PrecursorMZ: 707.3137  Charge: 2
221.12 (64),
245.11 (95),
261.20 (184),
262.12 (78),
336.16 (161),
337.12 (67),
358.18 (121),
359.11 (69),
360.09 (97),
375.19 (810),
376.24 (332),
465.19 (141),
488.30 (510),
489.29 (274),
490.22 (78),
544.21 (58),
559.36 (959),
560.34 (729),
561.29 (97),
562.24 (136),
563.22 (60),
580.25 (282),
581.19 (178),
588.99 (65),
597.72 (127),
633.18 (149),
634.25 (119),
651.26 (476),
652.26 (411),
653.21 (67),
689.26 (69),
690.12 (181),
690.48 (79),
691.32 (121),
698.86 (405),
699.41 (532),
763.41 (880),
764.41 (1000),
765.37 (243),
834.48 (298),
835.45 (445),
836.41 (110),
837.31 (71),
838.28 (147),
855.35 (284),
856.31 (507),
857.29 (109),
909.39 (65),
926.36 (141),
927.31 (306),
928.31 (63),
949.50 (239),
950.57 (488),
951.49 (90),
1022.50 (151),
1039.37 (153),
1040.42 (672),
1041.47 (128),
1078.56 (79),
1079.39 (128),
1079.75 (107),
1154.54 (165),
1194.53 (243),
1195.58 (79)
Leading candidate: GYDEDAGFAINGGK, probability 99%
Modifications: none
Calculated mass: 1412.6208 Da
Precursor error: -5.6 ppm
Cleavages seen: 9 of 13
Marked peaks: b2 221.12; y3 261.20; b3 336.16; y4-NH3 358.18; y4 375.19; b4 465.19; y5 488.30; y6 559.36; b5-H2O 562.24; b5 580.25; b6-H2O 633.18; b6 651.26; y7-NH3 689.26; y8 763.41; y9 834.48; b8 855.35; b9-NH3 909.39; b9 926.36; y10 949.50; b10 1039.37; y11 1078.56

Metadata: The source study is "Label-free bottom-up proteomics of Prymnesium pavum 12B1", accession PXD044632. Origin (species): Prymnesium parvum. Sample conditions: strain: 12B1; material: lyophilized cell pellet; extract: tryptic peptides (urea/SDS lysate). Digested with trypsin. The fragmentation method was CID, and the measurements were made on Orbitrap Fusion. Fragment tolerance: 0.5 m/z.